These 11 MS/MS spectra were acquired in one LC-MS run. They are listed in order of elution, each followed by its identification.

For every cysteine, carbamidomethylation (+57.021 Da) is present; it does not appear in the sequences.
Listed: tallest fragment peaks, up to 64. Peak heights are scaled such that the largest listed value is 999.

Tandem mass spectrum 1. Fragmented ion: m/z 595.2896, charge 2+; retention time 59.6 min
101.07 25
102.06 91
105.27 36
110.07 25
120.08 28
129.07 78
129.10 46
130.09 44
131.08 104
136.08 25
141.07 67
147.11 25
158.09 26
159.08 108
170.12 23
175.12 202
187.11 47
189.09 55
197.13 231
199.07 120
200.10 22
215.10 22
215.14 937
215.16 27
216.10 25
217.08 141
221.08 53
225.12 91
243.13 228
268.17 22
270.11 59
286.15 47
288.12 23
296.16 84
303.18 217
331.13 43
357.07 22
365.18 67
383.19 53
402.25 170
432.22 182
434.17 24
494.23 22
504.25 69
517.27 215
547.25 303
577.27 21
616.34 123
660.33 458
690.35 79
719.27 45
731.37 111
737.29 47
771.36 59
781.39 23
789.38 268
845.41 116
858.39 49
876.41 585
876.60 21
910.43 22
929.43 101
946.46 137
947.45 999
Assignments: 175.12 y1 +R | 303.18 y2 +Q | 432.22 y3 +E | 547.25 y4 +D | 660.33 y5 +L | 789.38 y6 +E | 876.41 y7 +S | 947.45 y8 +A | 243.13 b2 +EI | 158.09 y1-NH3 | 286.15 y2-NH3 | 858.39 y7-H2O | 929.43 y8-H2O | 225.12 b2-H2O | 296.16 b3-H2O | 383.19 b4-H2O | 102.06 a1 | 215.14 a2 | 189.09 internal SE-CO | 199.07 internal SE-H2O | 217.08 internal SE | 270.11 internal ASE-H2O | 288.12 internal ASE | 101.07 immonium Q
Assignment: EIASELDEQR
Match probability: 99%
Elemental formula: C48H80N14O21 | Organism: Gallus gallus | Measured neutral mass: 1188.565 Da | Stretches of unproven order: E1-I2
Likely interfering peptide: SAM[Oxidation]QSDTVTNDVDVQR [z=3] - 159.08 b2 | 402.25 y3 | 434.17 b4 | 517.27 y4 | 616.34 y5 | 731.37 y6 | 845.41 y7 | 946.46 y8

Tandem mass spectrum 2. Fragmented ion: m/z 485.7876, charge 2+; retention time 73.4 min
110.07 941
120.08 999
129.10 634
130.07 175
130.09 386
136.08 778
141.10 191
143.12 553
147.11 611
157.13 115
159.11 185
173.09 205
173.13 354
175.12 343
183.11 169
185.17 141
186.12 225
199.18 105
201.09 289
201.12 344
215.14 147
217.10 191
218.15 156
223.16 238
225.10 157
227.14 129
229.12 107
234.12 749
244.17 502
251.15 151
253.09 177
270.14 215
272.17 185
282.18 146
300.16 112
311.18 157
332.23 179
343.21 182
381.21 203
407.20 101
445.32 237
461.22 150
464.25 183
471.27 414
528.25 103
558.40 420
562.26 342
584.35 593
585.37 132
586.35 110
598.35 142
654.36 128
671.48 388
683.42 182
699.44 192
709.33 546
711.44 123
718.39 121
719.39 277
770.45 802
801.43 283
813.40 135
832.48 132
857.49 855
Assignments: 175.12 y1 +R | 272.17 y2 +P | 343.21 y3 +A | 471.27 y4 +Q | 584.35 y5 +L | 683.42 y6 +V | 770.45 y7 +S | 857.49 y8 +S | 201.12 b2 +IS | 183.11 b2-H2O | 270.14 b3-H2O | 173.13 a2
Assignment: ISSVLQAPR
Match probability: 99%
Elemental formula: C42H75N13O13 | Measured neutral mass: 969.561 Da | Stretches of unproven order: none

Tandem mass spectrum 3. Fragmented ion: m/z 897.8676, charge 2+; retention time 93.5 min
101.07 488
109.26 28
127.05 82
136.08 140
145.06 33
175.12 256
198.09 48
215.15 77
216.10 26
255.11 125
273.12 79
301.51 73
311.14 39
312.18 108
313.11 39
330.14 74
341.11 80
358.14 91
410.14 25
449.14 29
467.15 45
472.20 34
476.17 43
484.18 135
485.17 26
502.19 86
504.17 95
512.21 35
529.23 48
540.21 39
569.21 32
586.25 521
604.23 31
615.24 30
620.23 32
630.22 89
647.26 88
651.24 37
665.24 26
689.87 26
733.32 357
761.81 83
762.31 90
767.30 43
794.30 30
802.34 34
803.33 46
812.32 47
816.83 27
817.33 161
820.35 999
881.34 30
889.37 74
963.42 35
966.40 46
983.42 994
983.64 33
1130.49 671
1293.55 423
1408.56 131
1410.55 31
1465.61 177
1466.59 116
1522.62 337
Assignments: 175.12 y1 +R | 312.18 y2 +H | 472.20 y3 +C | 529.23 y4 +G | 586.25 y5 +G | 733.32 y6 +F | 820.35 y7 +S | 983.42 y8 +Y | 1130.49 y9 +F | 1293.55 y10 +Y | 1465.61 y12 +GD | 1522.62 y13 +G | 761.81 y13 2+ | 145.06 b2 +GS | 273.12 b3 +Q | 330.14 b4 +G | 502.19 b6 +GD | 812.32 b8 +YF | 802.34 y7-H2O | 803.33 y7-NH3 | 966.40 y8-NH3 | 816.83 y14-H2O 2+ | 817.33 y14-NH3 2+ | 127.05 b2-H2O | 255.11 b3-H2O | 313.11 b4-NH3 | 484.18 b6-H2O | 198.09 internal SQ-H2O | 216.10 internal SQ | 311.14 internal YF | 358.14 internal QGGD | 101.07 immonium Q | 136.08 immonium Y | 762.31 y13 2+ isotope
Assignment: GSQGGDYFYSFGGCHR
Match probability: 99%
Elemental formula: C78H103N23O25S | Organism: Gallus gallus | Measured neutral mass: 1793.721 Da | Stretches of unproven order: G1-S2, G5-D6

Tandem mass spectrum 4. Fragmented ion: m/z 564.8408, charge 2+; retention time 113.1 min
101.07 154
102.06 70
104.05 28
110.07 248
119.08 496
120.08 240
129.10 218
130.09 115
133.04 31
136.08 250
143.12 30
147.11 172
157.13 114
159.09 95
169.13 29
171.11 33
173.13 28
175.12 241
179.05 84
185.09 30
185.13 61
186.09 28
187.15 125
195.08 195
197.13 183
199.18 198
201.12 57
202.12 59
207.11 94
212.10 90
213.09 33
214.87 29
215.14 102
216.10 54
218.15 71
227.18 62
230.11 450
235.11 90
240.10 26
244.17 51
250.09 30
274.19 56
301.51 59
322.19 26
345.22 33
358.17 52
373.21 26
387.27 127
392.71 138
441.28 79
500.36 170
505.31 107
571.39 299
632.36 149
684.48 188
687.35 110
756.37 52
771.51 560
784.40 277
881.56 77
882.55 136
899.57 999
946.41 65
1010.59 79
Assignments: 175.12 y1 +R | 274.19 y2 +V | 387.27 y3 +L | 500.36 y4 +L | 571.39 y5 +A | 684.48 y6 +L | 771.51 y7 +S | 899.57 y8 +Q | 230.11 b2 +TQ | 358.17 b3 +Q | 881.56 y8-H2O | 882.55 y8-NH3 | 441.28 y8-H2O 2+ | 1010.59 y9-NH3 | 505.31 y9-H2O 2+ | 212.10 b2-H2O | 213.09 b2-NH3 | 202.12 a2 | 157.13 internal LA-CO | 173.13 internal SL-CO | 185.13 internal LA | 199.18 internal LL-CO | 201.12 internal SL | 216.10 internal QS | 227.18 internal LL | 101.07 immonium Q
Assignment: TQQSLALLVR
Match probability: 99%
Elemental formula: C49H89N15O15 | Measured neutral mass: 1127.667 Da | Stretches of unproven order: T1-Q2

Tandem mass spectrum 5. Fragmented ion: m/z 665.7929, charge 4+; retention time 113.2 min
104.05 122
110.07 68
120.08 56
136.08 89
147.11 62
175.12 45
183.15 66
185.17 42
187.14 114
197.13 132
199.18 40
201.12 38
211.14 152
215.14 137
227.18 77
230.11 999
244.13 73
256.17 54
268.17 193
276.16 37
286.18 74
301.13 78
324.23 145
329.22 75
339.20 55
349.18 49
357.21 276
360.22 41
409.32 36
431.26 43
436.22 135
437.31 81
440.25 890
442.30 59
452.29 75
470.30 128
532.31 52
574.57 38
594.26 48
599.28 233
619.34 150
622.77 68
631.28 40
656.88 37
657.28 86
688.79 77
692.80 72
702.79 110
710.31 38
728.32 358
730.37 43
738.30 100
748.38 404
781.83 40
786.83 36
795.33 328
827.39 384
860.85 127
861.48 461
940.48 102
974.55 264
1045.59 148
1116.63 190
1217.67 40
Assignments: 175.12 y1 +R | 349.18 y3 +SS | 436.22 y4 +S | 599.28 y5 +Y | 728.32 y6 +E | 827.39 y7 +V | 940.48 y8 +L | 301.13 b2 +YH | 594.26 b10 2+ | 622.77 b11 2+ +G | 702.79 b12 2+ +C | 738.30 b13 2+ +A | 795.33 b14 2+ +N | 860.85 b15 2+ +M | 710.31 y6-H2O | 104.05 immonium M | 110.07 immonium H | 120.08 immonium F | 136.08 immonium Y
Assignment: YHFLHSTDGEGCANMLVEYSSSR
Match probability: 99%
Elemental formula: C113H166N32O39S2 | Organism: Gallus gallus | Measured neutral mass: 2659.142 Da | Stretches of unproven order: Y1-H2, F3-E10
Likely interfering peptide: LTAALLESTANVK [z=2] - 147.11 y1 | 215.14 b2 | 286.18 b3 | 357.21 b4 | 360.22 y3 | 431.26 y4 | 470.30 b5 | 532.31 y5 | 619.34 y6 | 748.38 y7 | 974.55 y9 | 1045.59 y10 | 1116.63 y11 | 1217.67 y12

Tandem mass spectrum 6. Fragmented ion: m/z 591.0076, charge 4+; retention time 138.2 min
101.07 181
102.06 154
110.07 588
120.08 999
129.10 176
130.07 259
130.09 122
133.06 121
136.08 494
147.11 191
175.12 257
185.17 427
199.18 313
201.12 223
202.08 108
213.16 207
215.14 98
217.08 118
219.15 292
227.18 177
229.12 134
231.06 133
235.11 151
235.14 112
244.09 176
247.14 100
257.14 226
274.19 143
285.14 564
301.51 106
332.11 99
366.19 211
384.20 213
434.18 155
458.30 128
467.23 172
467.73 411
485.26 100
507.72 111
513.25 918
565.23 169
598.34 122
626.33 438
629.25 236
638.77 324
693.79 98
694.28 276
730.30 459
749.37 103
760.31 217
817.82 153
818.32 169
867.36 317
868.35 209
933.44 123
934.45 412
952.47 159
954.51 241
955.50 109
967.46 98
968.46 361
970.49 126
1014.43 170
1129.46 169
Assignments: 175.12 y1 +R | 629.25 y4 +YCM | 730.30 y5 +T | 867.36 y6 +H | 434.18 y6 2+ | 1014.43 y7 +F | 507.72 y7 2+ | 1129.46 y8 +D | 565.23 y8 2+ | 638.77 y9 2+ +F | 760.31 y11 2+ +DQ | 817.82 y12 2+ +D | 868.35 y13 2+ +T | 285.14 b2 +HF | 384.20 b3 +V | 513.25 b4 +E | 626.33 b5 +I | 693.79 y10-H2O 2+ | 694.28 y10-NH3 2+ | 366.19 b3-H2O | 257.14 a2 | 598.34 a5 | 201.12 internal VE-CO | 215.14 internal IT | 217.08 internal TD | 219.15 internal FV-CO | 229.12 internal VE | 231.06 internal DD | 244.09 internal DQ | 247.14 internal FV | 101.07 immonium Q | 102.06 immonium E | 110.07 immonium H | 120.08 immonium F | 136.08 immonium Y | 818.32 y12 2+ isotope
Assignment: HFVEITDDQFDFHTYCMR
Match probability: 99%
Elemental formula: C105H145N27O32S2 | Measured neutral mass: 2360.001 Da | Stretches of unproven order: H1-F2, D8-Q9, Y15-M17

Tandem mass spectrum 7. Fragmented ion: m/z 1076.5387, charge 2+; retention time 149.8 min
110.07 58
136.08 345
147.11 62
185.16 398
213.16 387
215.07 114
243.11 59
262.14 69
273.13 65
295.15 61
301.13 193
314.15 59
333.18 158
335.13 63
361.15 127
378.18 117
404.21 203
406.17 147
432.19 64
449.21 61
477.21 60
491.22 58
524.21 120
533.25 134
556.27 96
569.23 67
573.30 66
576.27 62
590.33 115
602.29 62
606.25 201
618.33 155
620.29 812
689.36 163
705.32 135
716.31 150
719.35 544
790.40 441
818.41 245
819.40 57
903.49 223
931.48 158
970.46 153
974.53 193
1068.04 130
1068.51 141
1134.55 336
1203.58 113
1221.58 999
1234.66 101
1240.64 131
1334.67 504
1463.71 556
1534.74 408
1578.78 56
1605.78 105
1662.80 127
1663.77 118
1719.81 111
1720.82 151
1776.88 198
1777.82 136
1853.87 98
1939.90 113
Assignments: 147.11 y1 +K | 262.14 y2 +D | 333.18 y3 +A | 404.21 y4 +A | 533.25 y5 +E | 620.29 y6 +S | 719.35 y7 +V | 790.40 y8 +A | 903.49 y9 +L | 974.53 y10 +A | 1134.55 y11 +C | 1221.58 y12 +S | 1334.67 y13 +I | 1463.71 y14 +E | 1534.74 y15 +A | 1605.78 y16 +A | 1662.80 y17 +G | 1719.81 y18 +G | 1939.90 y20 +YG | 970.46 y20 2+ | 213.16 b2 +IV | 618.33 b7 | 689.36 b8 +A | 818.41 b9 +E | 931.48 b10 +I | 1203.58 y12-H2O | 602.29 y12-H2O 2+ | 185.16 a2 | 1068.04 prec-NH3 2+ | 243.11 internal GGGA | 335.13 internal YGGG | 361.15 internal ISC | 432.19 internal ISCA | 136.08 immonium Y | 1720.82 y18 isotope
Assignment: IVYGGGAAEISCALAVSEAADK
Match probability: 90%
Elemental formula: C92H150N24O33S | Organism: Gallus gallus | Measured neutral mass: 2151.063 Da | Stretches of unproven order: I1-V2, Y3-G4

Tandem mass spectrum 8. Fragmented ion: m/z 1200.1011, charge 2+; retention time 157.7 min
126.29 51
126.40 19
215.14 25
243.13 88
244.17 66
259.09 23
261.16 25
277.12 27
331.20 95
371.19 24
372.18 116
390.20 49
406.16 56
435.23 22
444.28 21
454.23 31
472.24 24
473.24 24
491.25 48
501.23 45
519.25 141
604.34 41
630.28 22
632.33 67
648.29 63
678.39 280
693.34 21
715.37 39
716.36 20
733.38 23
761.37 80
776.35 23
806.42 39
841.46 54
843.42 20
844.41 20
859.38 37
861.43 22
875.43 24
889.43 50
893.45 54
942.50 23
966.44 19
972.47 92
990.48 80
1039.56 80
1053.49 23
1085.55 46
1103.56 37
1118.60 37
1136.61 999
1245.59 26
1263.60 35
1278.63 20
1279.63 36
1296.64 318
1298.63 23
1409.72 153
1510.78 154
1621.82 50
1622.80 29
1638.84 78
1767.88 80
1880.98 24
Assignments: 244.17 y2 +PK | 331.20 y3 +S | 444.28 y4 +L | 678.39 y6 +PH | 841.46 y7 +Y | 942.50 y8 +T | 1039.56 y9 +P | 1136.61 y10 +P | 1296.64 y11 +C | 1409.72 y12 +L | 1510.78 y13 +T | 1638.84 y14 +Q | 1767.88 y15 +E | 243.13 b2 +IE | 372.18 b3 +E | 519.25 b4 +F | 632.33 b5 +L | 761.37 b6 +E | 889.43 b7 +Q | 990.48 b8 +T | 1103.56 b9 +L | 1263.60 b10 +C | 1118.60 y10-H2O | 1278.63 y11-H2O | 1279.63 y11-NH3 | 1621.82 y14-NH3 | 875.43 y15-H2O 2+ | 501.23 b4-H2O | 972.47 b8-H2O | 1085.55 b9-H2O | 1245.59 b10-H2O | 215.14 a2 | 491.25 a4 | 733.38 a6 | 861.43 a7 | 259.09 internal EE | 261.16 internal FL | 277.12 internal EF | 371.19 internal LEQ | 390.20 internal EFL | 406.16 internal EEF | 435.23 internal PHLS | 472.24 internal LEQT | 693.34 internal PPTYPH
Assignment: IEEFLEQTLCPPTYPHLSPK
Match probability: 99%
Elemental formula: C110H167N25O33S | Measured neutral mass: 2398.188 Da | Stretches of unproven order: I1-E2, P15-H16, P19-K20

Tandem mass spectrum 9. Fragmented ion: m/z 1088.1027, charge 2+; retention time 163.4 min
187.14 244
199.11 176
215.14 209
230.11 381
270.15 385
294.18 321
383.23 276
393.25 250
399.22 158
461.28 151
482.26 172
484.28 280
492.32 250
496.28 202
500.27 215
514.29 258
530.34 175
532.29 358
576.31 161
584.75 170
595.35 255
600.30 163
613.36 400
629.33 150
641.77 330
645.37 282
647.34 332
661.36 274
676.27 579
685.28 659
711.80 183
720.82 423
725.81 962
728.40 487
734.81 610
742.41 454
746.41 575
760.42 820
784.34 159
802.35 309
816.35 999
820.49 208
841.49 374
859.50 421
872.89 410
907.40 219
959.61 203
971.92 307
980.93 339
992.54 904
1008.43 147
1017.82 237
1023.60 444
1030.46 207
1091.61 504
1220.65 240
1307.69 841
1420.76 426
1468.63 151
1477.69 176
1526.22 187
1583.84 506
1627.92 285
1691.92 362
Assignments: 532.29 y4 | 645.37 y5 +L | 1023.60 y9 | 1691.92 y15 | 199.11 b2 +TP | 270.15 b3 +A | 383.23 b4 +I | 484.28 b5 +T | 1627.92 y15-CH4SO
Assignment: TPAITPINENTPPAILPIM[Oxidation]R
Match probability: 90%
Elemental formula: C97H163N25O29S | Organism: Gallus gallus | Measured neutral mass: 2174.191 Da | Stretches of unproven order: T1-P2, P6-T11, P12-I15, P17-R20

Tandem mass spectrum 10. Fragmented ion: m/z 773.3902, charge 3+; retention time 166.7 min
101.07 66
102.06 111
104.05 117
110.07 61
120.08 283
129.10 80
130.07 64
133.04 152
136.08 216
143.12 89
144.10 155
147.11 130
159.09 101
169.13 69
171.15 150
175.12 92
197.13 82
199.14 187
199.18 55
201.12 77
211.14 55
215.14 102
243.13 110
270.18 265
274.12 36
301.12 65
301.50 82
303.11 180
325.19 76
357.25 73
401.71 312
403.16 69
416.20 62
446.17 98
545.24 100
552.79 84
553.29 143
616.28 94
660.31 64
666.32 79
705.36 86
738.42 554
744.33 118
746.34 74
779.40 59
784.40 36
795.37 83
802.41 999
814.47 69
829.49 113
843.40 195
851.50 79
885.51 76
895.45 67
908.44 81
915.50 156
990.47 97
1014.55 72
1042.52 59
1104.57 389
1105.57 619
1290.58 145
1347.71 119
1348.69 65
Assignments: 147.11 y1 +K | 357.25 y3 +PL | 705.36 y6 +SNM[Oxidation] | 802.41 y7 +P | 401.71 y7 2+ | 915.50 y8 +I | 303.11 b3 +AAC | 416.20 b4 +L | 545.24 b5 +E | 616.28 b6 +A | 744.33 b7 +Q | 843.40 b8 +V | 990.47 b9 +F | 1290.58 b12 +GNE | 129.10 y1-H2O | 738.42 y7-CH4SO | 784.40 y7-H2O | 851.50 y8-CH4SO | 779.40 y14-NH3 2+ | 301.12 internal GNE | 403.16 internal CLE | 446.17 internal PSNM[Oxidation] | 101.07 immonium Q | 102.06 immonium E | 104.05 immonium M | 120.08 immonium F | 133.04 immonium C(cam)
Assignment: AACLEAQVFGNELIPSNM[Oxidation]PLK
Match probability: 99%
Elemental formula: C101H164N26O32S2 | Measured neutral mass: 2317.149 Da | Stretches of unproven order: A1-C3, G10-E12, S16-M18, P19-L20

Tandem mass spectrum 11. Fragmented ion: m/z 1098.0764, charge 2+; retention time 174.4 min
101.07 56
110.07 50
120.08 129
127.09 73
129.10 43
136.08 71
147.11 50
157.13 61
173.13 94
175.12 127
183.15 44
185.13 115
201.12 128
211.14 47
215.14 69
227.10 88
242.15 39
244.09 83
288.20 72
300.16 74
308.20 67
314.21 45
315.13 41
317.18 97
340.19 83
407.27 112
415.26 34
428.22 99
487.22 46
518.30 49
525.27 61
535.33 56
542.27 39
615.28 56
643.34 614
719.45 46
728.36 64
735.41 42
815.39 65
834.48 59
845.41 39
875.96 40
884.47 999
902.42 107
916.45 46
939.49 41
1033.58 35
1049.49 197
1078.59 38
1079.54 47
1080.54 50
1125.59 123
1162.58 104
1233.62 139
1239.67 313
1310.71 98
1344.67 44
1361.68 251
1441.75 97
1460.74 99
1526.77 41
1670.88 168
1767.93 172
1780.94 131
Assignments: 175.12 y1 +R | 288.20 y2 +I | 643.34 y5 +PEE | 815.39 y7 +GD | 902.42 y8 +S | 1049.49 y9 +F | 1162.58 y10 +I | 1233.62 y11 +A | 1361.68 y12 +Q | 1460.74 y13 +V | 1670.88 y15 +PL | 1767.93 y16 +P | 884.47 y16 2+ | 185.13 b2 +LA | 300.16 b3 +D | 428.22 b4 +Q | 525.27 b5 +P | 735.41 b7 +PL | 834.48 b8 +V | 1033.58 b10 +QA | 875.96 y16-NH3 2+ | 939.49 y17-H2O 2+ | 157.13 a2 | 183.15 internal PL-CO | 211.14 internal PL | 227.10 internal PE | 244.09 internal DQ | 308.20 internal PPL | 315.13 internal ADQ | 407.27 internal PPLV | 535.33 internal PPLVQ | 101.07 immonium Q | 120.08 immonium F
Assignment: LADQPPLVQAIFSGDPEEIR
Match probability: 90%
Elemental formula: C98H155N25O32 | Organism: Gallus gallus | Measured neutral mass: 2194.138 Da | Stretches of unproven order: L1-A2, P6-L7, G14-D15, P16-E18

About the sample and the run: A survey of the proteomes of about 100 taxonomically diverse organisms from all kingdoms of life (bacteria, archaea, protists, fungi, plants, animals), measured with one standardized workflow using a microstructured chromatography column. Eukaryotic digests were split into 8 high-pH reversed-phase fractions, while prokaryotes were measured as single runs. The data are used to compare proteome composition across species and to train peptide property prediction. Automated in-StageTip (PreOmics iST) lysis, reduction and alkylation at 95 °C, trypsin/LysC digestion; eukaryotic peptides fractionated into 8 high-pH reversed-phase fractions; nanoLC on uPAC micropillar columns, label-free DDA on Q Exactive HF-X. Conditions of this sample: organism: Gallus gallus; fraction: high-pH fraction 7. Proteins were proteolysed with trypsin. Fragmentation by HCD.